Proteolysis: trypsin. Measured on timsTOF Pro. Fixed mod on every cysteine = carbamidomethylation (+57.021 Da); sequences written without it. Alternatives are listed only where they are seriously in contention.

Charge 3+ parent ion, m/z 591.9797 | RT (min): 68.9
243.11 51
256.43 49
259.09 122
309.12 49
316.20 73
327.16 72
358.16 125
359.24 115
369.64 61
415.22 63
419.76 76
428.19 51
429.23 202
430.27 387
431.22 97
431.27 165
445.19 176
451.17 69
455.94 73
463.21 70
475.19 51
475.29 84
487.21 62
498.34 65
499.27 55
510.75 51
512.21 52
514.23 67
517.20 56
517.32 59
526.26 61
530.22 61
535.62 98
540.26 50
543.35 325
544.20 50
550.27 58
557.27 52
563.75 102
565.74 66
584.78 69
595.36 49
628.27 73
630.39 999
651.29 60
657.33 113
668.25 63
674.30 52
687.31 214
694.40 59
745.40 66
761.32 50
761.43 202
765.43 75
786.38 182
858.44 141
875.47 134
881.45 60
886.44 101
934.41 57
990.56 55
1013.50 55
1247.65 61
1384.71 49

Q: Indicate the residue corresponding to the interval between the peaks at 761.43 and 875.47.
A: The spacing comes out at 114.04. That corresponds to asparagine (N), residue mass 114.04.

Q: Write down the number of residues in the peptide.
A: Number of residues: 16.

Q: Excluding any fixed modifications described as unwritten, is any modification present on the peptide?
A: No modification to report.

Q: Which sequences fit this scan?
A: LVSEVEELNMSLAALR - 99%

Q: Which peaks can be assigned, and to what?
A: {"359.24": "y3", "430.27": "y4", "543.35": "y5", "630.39": "y6", "761.43": "y7", "875.47": "y8", "429.23": "b4", "657.33": "b6", "786.38": "b7", "1013.50": "b9", "858.44": "y8-NH3", "881.45": "b8-H2O", "259.09": "int(EE)", "358.16": "int(EVE)", "445.19": "int(SEVE)"}

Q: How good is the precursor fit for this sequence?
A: Calculated m/z 591.9854 implies an error of -9.6 ppm.

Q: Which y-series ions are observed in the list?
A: y3, y4, y5, y6, y7 and y8.

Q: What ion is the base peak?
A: The identity of the m/z 630.39 peak is y6: the last 6 residues (SLAALR), charge 1+.

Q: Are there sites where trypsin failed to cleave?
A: None.